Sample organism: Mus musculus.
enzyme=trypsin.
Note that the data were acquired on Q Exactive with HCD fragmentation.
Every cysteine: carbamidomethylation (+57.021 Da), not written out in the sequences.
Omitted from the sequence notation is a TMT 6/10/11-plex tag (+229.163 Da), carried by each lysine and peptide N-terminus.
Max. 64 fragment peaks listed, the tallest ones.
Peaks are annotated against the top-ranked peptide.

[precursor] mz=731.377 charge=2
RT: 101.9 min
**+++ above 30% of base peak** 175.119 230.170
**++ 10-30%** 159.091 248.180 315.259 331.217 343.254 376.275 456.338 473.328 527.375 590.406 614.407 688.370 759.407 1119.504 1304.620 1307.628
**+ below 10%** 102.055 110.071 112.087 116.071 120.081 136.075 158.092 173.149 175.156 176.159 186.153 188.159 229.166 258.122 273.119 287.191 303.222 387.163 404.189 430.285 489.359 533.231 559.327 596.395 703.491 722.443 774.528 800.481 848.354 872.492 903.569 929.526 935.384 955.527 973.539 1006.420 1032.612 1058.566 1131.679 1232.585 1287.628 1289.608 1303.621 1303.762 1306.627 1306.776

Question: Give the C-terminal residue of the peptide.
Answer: Arginine, R.

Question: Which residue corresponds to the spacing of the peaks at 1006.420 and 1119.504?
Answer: The residue matching the gap of 113.084 is leucine or isoleucine (L/I), residue mass 113.084.

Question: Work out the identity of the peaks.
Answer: 175.12: y1; 404.19: y3; 533.23: y4; 848.35: y6; 935.38: y7; 1006.42: y8; 1119.50: y9; 343.25: b1; 456.34: b2; 527.38: b3; 614.41: b4; 800.48: b5; 929.53: b6; 1058.57: b7; 1287.63: b9; 158.09: y1-NH3; 273.12: y2-NH3; 387.16: y3-NH3; 596.40: b4-H2O; 315.26: a1; 102.06: Imm-E; 112.09: Imm-R-NH3; 159.09: Imm-W; 230.17: intact tag

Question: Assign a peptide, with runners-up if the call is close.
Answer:
- ILASWEENDR (confident, 99%)
Likely interfering peptide: TVEEALTIK [z=2] - 376.28: y1; 430.29: b2; 489.36: y2; 559.33: b3; 590.41: y3; 688.37: b4; 703.49: y4; 759.41: b5; 774.53: y5; 872.49: b6; 903.57: y6; 973.54: b7; 1032.61: y7; 1131.68: y8